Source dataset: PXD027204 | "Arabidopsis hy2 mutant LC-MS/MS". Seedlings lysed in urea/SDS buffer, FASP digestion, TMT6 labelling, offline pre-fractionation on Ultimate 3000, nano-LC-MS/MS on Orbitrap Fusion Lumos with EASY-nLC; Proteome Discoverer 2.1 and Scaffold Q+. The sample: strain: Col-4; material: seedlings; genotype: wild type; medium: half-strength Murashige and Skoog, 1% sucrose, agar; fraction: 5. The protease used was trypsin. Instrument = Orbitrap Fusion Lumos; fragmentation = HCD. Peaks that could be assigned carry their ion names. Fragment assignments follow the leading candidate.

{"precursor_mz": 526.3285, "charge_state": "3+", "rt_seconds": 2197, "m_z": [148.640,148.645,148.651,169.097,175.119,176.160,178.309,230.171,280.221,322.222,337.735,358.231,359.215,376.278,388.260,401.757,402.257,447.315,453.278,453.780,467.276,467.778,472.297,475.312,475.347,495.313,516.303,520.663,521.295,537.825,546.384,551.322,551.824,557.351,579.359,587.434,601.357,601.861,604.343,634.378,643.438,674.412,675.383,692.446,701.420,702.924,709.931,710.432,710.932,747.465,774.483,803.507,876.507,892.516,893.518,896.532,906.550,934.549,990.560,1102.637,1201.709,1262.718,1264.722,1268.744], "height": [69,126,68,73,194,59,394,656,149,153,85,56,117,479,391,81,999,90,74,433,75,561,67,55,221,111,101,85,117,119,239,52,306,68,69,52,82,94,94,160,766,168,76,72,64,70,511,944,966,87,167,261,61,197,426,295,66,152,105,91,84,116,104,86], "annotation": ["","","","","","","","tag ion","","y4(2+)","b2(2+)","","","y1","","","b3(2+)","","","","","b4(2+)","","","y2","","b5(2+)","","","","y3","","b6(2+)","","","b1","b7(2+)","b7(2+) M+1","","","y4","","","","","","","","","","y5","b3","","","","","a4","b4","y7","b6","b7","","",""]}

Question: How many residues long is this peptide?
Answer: 8 residues long.

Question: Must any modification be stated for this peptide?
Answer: Yes, the following: a TMT 6/10/11-plex tag on the N-terminus, a TMT 6/10/11-plex tag on K1 and a TMT 6/10/11-plex tag on K8.

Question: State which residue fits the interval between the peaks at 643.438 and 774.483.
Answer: Delta = 131.045; match: methionine (M) (residue mass 131.040).

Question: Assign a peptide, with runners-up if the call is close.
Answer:
* [TMT6plex]-K[TMT6plex]SEMPAVK[TMT6plex] (very strong)